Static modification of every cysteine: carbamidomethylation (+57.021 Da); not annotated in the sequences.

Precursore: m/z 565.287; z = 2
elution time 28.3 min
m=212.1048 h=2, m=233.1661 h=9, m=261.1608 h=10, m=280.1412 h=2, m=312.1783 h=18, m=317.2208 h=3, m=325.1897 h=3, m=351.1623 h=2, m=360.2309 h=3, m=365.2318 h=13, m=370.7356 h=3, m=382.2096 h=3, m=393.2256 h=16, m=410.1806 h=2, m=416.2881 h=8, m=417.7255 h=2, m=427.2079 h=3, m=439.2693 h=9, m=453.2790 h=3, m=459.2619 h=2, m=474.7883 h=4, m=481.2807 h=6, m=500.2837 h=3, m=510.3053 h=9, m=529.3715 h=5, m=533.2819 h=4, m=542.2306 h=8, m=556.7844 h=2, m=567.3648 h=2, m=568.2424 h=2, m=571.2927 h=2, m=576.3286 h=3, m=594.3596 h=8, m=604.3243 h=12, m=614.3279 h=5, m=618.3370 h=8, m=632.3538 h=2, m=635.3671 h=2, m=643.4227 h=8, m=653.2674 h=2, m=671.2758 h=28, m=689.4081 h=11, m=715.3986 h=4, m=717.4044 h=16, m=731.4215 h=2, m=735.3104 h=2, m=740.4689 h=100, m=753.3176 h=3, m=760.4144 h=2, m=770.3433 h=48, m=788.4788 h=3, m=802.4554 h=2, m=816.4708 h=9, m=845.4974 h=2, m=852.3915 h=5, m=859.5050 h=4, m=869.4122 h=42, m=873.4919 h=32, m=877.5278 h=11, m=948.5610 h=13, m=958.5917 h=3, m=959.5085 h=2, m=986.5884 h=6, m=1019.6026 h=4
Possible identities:
  FLVVEDDHR: 99%
Modified residues: none
Formula: C50H76N14O16
Bonds covered: 6 of 8
Fragment matches:
233.1661 a2
261.1608 b2
312.1783 y2
360.2309 b3
410.1806 y3-NH3
427.2079 y3
542.2306 y4
653.2674 y5-H2O
671.2758 y5
753.3176 y6-NH3
770.3433 y6
852.3915 y7-NH3
869.4122 y7

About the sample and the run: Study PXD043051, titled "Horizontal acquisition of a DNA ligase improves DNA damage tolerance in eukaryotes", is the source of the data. Origin (species): Adineta vaga. Cleaved with trypsin. Acquisition was done on timsTOF Pro.